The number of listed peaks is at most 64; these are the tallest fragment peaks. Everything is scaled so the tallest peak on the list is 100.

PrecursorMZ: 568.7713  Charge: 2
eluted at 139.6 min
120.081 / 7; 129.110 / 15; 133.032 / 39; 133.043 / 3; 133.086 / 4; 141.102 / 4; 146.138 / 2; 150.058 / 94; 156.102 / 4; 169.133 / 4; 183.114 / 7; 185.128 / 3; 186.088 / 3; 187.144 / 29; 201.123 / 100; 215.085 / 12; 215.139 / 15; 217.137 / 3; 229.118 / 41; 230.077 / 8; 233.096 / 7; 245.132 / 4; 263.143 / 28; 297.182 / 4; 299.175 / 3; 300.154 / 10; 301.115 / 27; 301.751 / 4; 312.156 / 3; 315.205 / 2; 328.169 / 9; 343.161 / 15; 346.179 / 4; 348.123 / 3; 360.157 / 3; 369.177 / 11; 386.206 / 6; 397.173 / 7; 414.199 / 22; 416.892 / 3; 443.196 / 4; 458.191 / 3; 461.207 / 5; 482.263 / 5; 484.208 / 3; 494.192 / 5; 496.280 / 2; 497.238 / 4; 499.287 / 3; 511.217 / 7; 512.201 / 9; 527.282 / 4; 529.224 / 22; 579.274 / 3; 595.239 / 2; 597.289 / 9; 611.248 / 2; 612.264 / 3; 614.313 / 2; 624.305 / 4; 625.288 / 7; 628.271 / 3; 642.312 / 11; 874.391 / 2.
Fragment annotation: 150.058 = y1, 263.143 = y2, 229.118 = b2, 300.154 = b3, 414.199 = b4, 529.224 = b5, 642.312 = b6, 874.391 = b8, 245.132 = y2-18, 346.179 = y3-18, 397.173 = b4-17, 511.217 = b5-18, 512.201 = b5-17, 624.305 = b6-18, 625.288 = b6-17, 201.123 = a2, 386.206 = a4, 614.313 = a6, 185.128 = int LA, 186.088 = int AN, 187.144 = int TL-28, 215.085 = int MT-18, 215.139 = int TL, 230.077 = int ND, 233.096 = int MT, 301.115 = int AND, 343.161 = int NDI, 360.157 = int DIM, 461.207 = int DIMT
Candidate: DLANDIMTLM
Confidence in the match: confident
Alternative assignments: n/a
Formula: C47H81N11O17S2; Mass error: +2.4 ppm; Matched intensity: 73%; Protein match: AP-3 complex subunit delta-1 (AP3D1, O14617); Taxon: Homo sapiens; Observed mass: 1135.528 Da; Order taken from the database: D1-L2, M7-T8

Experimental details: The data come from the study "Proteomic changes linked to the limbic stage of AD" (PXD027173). organism=Homo sapiens. Cryostat sections lysed in SDS/DTT, alkylated, ethanol precipitated; lysines chemically acetylated with NAS-d3 for global/acetylome, or Fe(III)-IMAC phosphopeptide enrichment; tryptic digestion; nanoLC C18 on Q Exactive HF-X, top20 or top15 DDA. Sample conditions: material: brain tissue, entorhinal cortex; clinical group: Alzheimer's disease (Braak stage III-IV); extract: NAS-d3 chemical acetylation, unenriched peptides (global proteome and acetylome). The protease here was trypsin. Fragmentation was carried out by HCD.